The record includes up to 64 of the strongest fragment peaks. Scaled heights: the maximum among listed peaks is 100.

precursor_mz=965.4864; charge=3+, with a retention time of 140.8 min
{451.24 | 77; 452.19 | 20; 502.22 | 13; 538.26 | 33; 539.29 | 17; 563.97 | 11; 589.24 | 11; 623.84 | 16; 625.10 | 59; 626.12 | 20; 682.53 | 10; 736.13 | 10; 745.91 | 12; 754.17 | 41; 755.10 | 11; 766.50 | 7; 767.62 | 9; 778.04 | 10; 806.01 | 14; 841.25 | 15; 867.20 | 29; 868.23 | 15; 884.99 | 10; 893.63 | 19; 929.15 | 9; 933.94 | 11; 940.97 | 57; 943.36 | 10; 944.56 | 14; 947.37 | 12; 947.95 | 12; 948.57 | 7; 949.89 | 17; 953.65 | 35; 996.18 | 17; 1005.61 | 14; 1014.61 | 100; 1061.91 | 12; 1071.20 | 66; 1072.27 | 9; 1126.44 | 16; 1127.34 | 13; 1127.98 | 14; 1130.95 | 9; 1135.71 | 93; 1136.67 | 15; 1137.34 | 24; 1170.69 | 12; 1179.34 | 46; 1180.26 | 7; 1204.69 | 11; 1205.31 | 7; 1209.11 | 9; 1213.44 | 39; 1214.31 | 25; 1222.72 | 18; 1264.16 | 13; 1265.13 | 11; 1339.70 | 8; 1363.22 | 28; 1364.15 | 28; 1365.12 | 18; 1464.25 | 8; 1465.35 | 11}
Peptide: (+304.21)-SVSDYSASYVTSM(+15.99)SLELESSK(+304.21), probability 99%
Mods: a TMTpro tag on the N-terminus, oxidation on M13 and a TMTpro tag on K21
Elemental formula: C112[13C]14H202N24[15N]4O46S
Calculated mass: 2893.4400 Da
Mass error: -0.9 ppm
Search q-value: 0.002
Protein match: Tail sheath protein (9.1, B6V2P4)
Residues: 221-241
Protein's organism: Bacillus phage
Measured neutral mass: 2893.437 Da
Cleavage: one end was not made by the enzyme
Peak identities:
  451.24 y1
  452.19 y1 M+1
  538.26 y2
  625.10 y3
  626.12 y3 M+1
  682.53 b10 2+
  736.13 y4-H2O
  754.17 y4
  755.10 y4 M+1
  766.50 y11 2+
  867.20 y5
  868.23 y5 M+1
  893.63 b14 2+
  940.97 y14 2+
  943.36 b6
  949.89 b15 2+
  996.18 y6 or b7-H2O
  1014.61 b16 2+
  1061.91 b17-H2O 2+
  1071.20 b17 2+
  1126.44 b18-H2O 2+
  1135.71 b18 2+
  1179.34 b19 2+
  1213.44 b20-H2O 2+
  1222.72 b20 2+

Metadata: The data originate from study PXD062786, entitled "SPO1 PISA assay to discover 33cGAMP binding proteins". The sample is from Bacillus phage SPO1. Experimental condition: material: phage-infected cell lysate; extract: soluble protein after heat treatment (PISA); multiplexed conditions: buffer control, 3′3′-cGAMP 200 µM, 3′3′-cGG 200 µM; heat gradient 48–58 °C. Digestion: trypsin. MS/MS on Orbitrap Eclipse, fragmentation by CID. MS2 resolution: low (0.5 m/z tolerance).